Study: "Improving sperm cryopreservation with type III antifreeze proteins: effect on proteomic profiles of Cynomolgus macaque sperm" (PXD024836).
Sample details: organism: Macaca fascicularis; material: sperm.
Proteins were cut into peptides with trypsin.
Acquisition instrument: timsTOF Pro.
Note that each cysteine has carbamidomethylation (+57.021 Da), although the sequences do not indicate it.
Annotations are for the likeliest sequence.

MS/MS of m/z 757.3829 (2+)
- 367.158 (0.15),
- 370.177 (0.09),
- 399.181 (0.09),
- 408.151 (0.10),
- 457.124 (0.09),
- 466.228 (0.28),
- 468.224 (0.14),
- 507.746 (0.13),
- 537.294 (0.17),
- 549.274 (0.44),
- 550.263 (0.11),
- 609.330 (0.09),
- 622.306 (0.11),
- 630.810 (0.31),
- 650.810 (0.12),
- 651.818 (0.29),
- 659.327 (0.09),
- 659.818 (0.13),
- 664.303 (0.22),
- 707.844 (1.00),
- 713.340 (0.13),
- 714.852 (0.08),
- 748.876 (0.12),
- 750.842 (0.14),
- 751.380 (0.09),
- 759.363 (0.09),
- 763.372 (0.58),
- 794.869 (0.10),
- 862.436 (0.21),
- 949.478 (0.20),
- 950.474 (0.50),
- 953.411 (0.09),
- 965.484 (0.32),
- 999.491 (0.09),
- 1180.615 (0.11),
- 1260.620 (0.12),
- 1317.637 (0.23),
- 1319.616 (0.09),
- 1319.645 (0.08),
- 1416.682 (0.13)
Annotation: [(549.274, "y4"), (664.303, "y5 +D"), (763.372, "y6 +V"), (862.436, "y7 +V"), (949.478, "y8 +S"), (1317.637, "y12"), (659.327, "y12^2"), (707.844, "y13^2 +P"), (466.228, "b5"), (751.380, "b8 +VSV"), (965.484, "b10 +VD"), (650.810, "y12-NH3^2"), (748.876, "precursor-NH3^2"), (367.158, "int PTAN[-17.0265]")]
Sequence: VPTAN[-17.0265]VSVVDLTCR
Match confidence: leaning, 70%
Competing matches: other - doubtful, 30%
Neutral mass: 1512.751 Da